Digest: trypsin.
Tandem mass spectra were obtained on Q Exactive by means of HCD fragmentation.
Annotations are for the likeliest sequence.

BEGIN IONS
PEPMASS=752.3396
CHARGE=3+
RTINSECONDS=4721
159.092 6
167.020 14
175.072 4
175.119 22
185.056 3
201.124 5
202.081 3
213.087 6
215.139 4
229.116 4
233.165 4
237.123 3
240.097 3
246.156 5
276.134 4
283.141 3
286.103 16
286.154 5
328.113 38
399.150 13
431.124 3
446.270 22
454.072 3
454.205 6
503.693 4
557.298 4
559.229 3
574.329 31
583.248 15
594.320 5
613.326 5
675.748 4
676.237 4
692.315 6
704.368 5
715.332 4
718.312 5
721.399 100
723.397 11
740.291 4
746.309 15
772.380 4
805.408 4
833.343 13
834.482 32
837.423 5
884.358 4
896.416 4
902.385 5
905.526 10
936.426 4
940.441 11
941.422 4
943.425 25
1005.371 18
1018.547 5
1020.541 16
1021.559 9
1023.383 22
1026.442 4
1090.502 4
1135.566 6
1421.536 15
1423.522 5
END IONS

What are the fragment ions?
175.119 -> y1 +R; 246.156 -> y2 +A; 446.270 -> y4 +SL; 574.329 -> y5 +Q; 721.399 -> y6 +F; 834.482 -> y7 +I; 905.526 -> y8 +A; 1020.541 -> y9 +D; 1135.566 -> y10 +D; 454.205 -> b5; 583.248 -> b6 +E; 746.309 -> b7 +Y; 833.343 -> b8 +S; 1023.383 -> b10 +SC; 675.748 -> b13++ +PDD; 1421.536 -> b14 +A; 557.298 -> y5-NH3; 704.368 -> y6-NH3; 1005.371 -> b10-H2O; 718.312 -> a7; 175.072 -> int SS; 201.124 -> int SL; 213.087 -> int PD; 276.134 -> int FQ; 328.113 -> int PDD; 399.150 -> int PDDA; 431.124 -> int CPDD

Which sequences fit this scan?
SGTAHEYSSCPDDAIFQSLAR (confidence 99%)